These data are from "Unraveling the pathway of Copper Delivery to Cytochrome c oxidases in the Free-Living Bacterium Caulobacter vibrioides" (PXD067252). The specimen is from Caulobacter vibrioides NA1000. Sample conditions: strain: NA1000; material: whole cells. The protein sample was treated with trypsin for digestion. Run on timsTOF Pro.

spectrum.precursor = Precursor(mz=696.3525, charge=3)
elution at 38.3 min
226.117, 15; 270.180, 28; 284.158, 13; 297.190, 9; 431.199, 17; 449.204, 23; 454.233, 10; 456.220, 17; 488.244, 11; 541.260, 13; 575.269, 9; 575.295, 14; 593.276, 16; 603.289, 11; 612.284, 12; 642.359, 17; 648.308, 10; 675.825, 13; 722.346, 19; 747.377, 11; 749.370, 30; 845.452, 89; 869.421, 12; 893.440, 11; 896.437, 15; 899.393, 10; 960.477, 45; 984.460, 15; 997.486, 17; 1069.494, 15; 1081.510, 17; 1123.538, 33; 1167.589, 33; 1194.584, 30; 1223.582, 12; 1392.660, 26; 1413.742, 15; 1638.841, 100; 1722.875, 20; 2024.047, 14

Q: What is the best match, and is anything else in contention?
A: STIM[Oxidation]PQFVGLTFGVHN[Deamidated]GHK, probability 0.95

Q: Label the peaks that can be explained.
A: 456.220 is y4, 593.276 is y5, 749.370 is y7, 896.437 is y8, 997.486 is y9, 1167.589 is y11, 1413.742 is y13, 1638.841 is y15, 893.440 is y16^2+, 449.204 is b4, 575.295 is y11-18^2+, 284.158 is b3-18, 431.199 is b4-18, 270.180 is VGL internal, 642.359 is PQFVGL internal

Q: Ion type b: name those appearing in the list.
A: b4.

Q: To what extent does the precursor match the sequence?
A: The calculated m/z equals 696.3508; accordingly, the error equals +2.4 ppm.

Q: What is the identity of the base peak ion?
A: The annotation at m/z 1638.841 is y15, which stands for the last 15 residues (PQFVGLTFGVHNGHK), charge 1+.